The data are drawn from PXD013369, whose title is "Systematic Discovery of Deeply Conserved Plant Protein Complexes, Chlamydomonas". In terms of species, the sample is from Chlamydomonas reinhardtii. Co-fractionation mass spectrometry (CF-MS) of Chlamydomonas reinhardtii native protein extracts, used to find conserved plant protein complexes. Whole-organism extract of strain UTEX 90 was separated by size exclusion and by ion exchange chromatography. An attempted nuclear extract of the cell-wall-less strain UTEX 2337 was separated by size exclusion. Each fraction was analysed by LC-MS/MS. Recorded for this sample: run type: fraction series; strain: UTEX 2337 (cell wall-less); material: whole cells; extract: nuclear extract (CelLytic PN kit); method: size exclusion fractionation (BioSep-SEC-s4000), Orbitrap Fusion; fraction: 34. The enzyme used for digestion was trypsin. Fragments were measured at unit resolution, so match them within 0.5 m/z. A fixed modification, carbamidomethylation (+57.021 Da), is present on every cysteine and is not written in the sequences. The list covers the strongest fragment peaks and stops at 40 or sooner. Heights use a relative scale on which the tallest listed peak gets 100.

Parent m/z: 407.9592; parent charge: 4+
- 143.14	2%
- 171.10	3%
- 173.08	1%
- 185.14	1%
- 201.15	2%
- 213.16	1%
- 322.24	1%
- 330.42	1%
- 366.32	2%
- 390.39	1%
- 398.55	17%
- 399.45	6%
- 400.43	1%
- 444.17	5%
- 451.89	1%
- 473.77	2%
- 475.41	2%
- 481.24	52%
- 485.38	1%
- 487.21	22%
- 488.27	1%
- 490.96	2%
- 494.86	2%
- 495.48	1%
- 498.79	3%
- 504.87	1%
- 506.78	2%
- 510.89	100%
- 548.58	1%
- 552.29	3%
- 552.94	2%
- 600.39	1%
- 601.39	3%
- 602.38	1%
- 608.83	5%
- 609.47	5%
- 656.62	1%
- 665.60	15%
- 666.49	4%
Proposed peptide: VAELLDKEGFHNEK (confidence 0.99)
Error: -7.9 ppm | Share of listed intensity explained: 73% | Bonds covered: 5 of 13 | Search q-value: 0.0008 | Measured neutral mass: 1627.808 Da
What each peak is: 171.10 -> b2, 366.32 -> y6^2, 444.17 -> y11^3, 481.24 -> y12-H2O^3, 487.21 -> y12^3, 510.89 -> y13^3, 608.83 -> y10^2, 665.60 -> y11^2